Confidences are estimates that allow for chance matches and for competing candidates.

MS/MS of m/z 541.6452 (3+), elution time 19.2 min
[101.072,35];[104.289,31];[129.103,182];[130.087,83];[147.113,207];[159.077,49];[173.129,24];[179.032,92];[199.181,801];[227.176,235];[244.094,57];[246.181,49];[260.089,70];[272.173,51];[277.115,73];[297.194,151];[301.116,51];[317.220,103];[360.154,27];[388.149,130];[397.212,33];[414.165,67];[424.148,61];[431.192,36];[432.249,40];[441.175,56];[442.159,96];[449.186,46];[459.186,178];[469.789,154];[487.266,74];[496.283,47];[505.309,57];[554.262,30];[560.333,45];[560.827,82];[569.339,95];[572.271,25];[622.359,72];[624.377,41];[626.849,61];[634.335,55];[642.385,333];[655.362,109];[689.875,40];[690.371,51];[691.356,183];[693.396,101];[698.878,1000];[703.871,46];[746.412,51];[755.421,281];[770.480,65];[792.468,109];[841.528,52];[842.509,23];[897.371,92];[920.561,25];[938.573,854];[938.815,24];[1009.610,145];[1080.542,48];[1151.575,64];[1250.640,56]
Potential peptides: {"ILSGDQAPAKPLDAVK": 0.99}
Mods: none
Elemental formula: C72H123N19O23
Share of listed intensity explained: 76%
Bonds covered: 13 of 15
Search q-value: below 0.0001
Source protein: Uncharacterized protein (C3Y92_02595, A0A4P6HHE6)
Measured neutral mass: 1621.914 Da
Stretches of unproven order: P8-A9, P11-L12
Assignments:
[101.072,35] (imm Q);[104.289,31] (unassigned);[129.103,182] (y1-H2O);[130.087,83] (y1-NH3);[147.113,207] (y1);[159.077,49] (unassigned);[173.129,24] (unassigned);[179.032,92] (unassigned);[199.181,801] (a2);[227.176,235] (b2);[244.094,57] (internal-DQ);[246.181,49] (y2);[260.089,70] (internal-SGD);[272.173,51] (unassigned);[277.115,73] (unassigned);[297.194,151] (internal-PAK);[301.116,51] (internal-GDQ);[317.220,103] (y3);[360.154,27] (unassigned);[388.149,130] (internal-SGDQ);[397.212,33] (internal-PLDA);[414.165,67] (unassigned);[424.148,61] (unassigned);[431.192,36] (unassigned);[432.249,40] (y4);[441.175,56] (unassigned);[442.159,96] (unassigned);[449.186,46] (unassigned);[459.186,178] (unassigned);[469.789,154] (y9++);[487.266,74] (unassigned);[496.283,47] (internal-PLDAV);[505.309,57] (y10++);[554.262,30] (unassigned);[560.333,45] (y11-H2O++);[560.827,82] (y11-NH3++);[569.339,95] (y11++);[572.271,25] (unassigned);[622.359,72] (internal-PAKPLD);[624.377,41] (y6-H2O);[626.849,61] (y12++);[634.335,55] (unassigned);[642.385,333] (y6);[655.362,109] (y13++);[689.875,40] (y14-H2O++);[690.371,51] (y14-NH3++);[691.356,183] (unassigned);[693.396,101] (unassigned);[698.878,1000] (y14++);[703.871,46] (unassigned);[746.412,51] (y15-H2O++);[755.421,281] (y15++);[770.480,65] (y7);[792.468,109] (unassigned);[841.528,52] (unassigned);[842.509,23] (unassigned);[897.371,92] (unassigned);[920.561,25] (y9-H2O);[938.573,854] (y9);[938.815,24] (unassigned);[1009.610,145] (y10);[1080.542,48] (unassigned);[1151.575,64] (unassigned);[1250.640,56] (unassigned)

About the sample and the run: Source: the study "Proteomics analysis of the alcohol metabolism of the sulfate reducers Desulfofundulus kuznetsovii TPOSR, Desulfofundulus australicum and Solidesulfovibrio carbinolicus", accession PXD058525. Sample details: material: cells; genotype: wild type; treatment: electron donor: methanol; dose: 20 mM; medium: sulfate basal medium with cobalt and vitamin B12; time: mid-exponential phase. The protease here was trypsin. Spectra were acquired by HCD fragmentation; the instrument was Orbitrap Exploris 480.